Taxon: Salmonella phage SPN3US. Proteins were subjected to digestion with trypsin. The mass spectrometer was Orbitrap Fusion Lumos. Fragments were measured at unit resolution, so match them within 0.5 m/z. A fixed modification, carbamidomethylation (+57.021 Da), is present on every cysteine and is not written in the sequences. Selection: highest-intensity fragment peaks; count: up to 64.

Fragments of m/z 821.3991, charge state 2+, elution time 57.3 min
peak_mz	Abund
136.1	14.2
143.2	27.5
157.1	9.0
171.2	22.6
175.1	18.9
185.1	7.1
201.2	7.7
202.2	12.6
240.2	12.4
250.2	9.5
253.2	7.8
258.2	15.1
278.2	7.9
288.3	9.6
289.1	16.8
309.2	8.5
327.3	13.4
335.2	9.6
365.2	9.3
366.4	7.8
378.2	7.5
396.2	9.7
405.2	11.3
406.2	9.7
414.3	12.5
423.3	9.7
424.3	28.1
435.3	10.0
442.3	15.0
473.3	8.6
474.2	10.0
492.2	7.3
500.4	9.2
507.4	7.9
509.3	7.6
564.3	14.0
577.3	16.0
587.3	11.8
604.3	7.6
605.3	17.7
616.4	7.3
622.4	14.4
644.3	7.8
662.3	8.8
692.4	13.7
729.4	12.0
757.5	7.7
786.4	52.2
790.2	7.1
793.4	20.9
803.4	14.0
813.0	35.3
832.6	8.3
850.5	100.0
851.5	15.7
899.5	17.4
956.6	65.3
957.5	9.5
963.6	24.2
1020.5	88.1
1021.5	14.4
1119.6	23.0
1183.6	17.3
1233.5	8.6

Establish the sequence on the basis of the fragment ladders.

Precursor at m/z 821.3991 and 2+, hence neutral mass 1640.784 Da.

The y-ion series, read from the C-terminus, with a start of 19.018 (water plus a proton):
y1 175.1: +156.1 = R
y2 288.3: +113.2 = L/I
y3 435.3: +147.0 = tentatively F, or M(+15.99)
y4 564.3: +129.0 = E
y5 692.4: +128.1 = K/Q
y6 793.4: +101.0 = T
y7 850.5: +57.1 = G
y8 963.6: +113.1 = L/I
y9 1020.5: +56.9 = G
y10 1183.6: +163.1 = Y
MH+ exceeds the last y ion by 458.2, corresponding to residues not identified by this step

For the b series, read from the N-terminus and start from a proton (1.007):
b2 171.2: +170.2 = a gap, perhaps A + V, or G + L/I
b3 258.2: +87.0 = S
b? 622.4: +364.2 = residues not identified by this step

The complement of y 1183.6 lies 201.0 from b 258.2: a gap, perhaps N + S

Sequence with mass gaps: (170.2 Da)S(201.0 Da)YGLGT(K/Q)E(147.0 Da)LR. Read L as L or I.

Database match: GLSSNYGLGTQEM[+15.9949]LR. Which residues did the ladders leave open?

- GL: calculated 170.106, observed 170.2
- SN: calculated 201.075, observed 201.0
- M[+15.9949]: calculated 147.035, observed 147.0
Peptide mass: 1640.783 Da (calculated).

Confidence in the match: almost certain
Fragment assignments: 136.1 [Y immonium], 143.2 [a2], 157.1 [y1-H2O], 171.2 [b2], 175.1 [y1], 240.2 [b3-H2O], 258.2 [b3], 288.3 [y2], 327.3 [b4-H2O], 435.3 [y3], 442.3 [b5-NH3], 564.3 [y4], 604.3 [b6-H2O], 605.3 [b6-NH3], 622.4 [b6], 662.3 [b7-NH3], 692.4 [y5], 793.4 [y6], 850.5 [y7], 851.5 [y7 isotope], 963.6 [y8], 1020.5 [y9], 1021.5 [y9 isotope], 1183.6 [y10]